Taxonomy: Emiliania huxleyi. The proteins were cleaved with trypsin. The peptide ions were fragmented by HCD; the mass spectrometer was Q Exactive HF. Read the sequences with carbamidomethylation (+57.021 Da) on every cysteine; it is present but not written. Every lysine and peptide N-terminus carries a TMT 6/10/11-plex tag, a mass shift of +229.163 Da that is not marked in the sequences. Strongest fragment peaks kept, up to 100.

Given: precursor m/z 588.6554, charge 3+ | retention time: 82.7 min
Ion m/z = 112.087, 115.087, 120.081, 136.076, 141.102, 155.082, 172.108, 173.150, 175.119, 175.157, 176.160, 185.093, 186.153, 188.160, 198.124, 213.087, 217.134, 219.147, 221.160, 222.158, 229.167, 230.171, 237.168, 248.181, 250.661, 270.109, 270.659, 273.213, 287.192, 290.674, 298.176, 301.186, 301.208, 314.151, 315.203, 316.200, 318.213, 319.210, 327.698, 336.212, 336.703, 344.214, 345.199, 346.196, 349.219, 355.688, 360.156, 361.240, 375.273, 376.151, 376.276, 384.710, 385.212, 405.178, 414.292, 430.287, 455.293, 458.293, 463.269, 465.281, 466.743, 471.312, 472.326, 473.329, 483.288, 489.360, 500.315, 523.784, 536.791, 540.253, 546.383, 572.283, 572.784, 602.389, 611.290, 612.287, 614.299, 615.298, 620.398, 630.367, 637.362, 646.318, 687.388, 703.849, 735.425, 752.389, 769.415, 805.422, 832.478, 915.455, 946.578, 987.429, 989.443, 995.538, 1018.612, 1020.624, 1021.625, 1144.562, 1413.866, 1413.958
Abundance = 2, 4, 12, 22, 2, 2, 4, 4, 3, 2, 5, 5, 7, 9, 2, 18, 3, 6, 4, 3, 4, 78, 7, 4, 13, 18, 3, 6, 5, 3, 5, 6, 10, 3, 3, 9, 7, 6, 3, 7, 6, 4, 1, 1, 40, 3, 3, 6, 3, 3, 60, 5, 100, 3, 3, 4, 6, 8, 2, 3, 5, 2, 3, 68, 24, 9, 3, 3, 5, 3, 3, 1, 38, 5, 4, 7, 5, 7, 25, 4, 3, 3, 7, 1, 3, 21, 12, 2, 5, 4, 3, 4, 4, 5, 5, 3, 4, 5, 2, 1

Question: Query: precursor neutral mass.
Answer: 1762.944 Da = 3 × (m/z − 1.00728).

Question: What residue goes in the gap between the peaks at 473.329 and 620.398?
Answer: Gap 147.069: phenylalanine (F), residue mass 147.068.

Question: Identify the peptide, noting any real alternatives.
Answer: {"GGRPGDYPDFPK": 0.99}

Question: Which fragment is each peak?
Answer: imm R-NH3 (112.087) | imm F (120.081) | imm Y (136.076) | int PG (155.082) | int PD-CO (185.093) | int PD (213.087) | intact tag (230.171) | y2^2 (237.168) | b3^2 (250.661) | int PGD (270.109) | b1 (287.192) | b4-NH3^2 (290.674) | b5^2 (327.698) | b2 (344.214) | int PDF (360.156) | int DYP (376.151) | y1 (376.276) | b6^2 (385.212) | b7^2 (466.743) | y2 (473.329) | b3-NH3 (483.288) | b3 (500.315) | b9^2 (572.784) | y3-H2O (602.389) | y3 (620.398) | b5-NH3 (637.362) | b10^2 (646.318) | y4 (735.425) | b6-NH3 (752.389) | b6 (769.415) | y5 (832.478) | b7-NH3 (915.455) | y6 (995.538) | b9 (1144.562)

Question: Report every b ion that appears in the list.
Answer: b1, b2, b3, b5, b6, b7, b9 and b10.

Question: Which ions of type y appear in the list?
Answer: y1, y2, y3, y4, y5 and y6.

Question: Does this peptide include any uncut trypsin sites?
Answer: None present.

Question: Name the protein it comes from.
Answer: Light harvesting protein (Lhcf19_1, R1DNR0), residues 155 to 166; the same sequence is also encoded elsewhere (other genes: 1).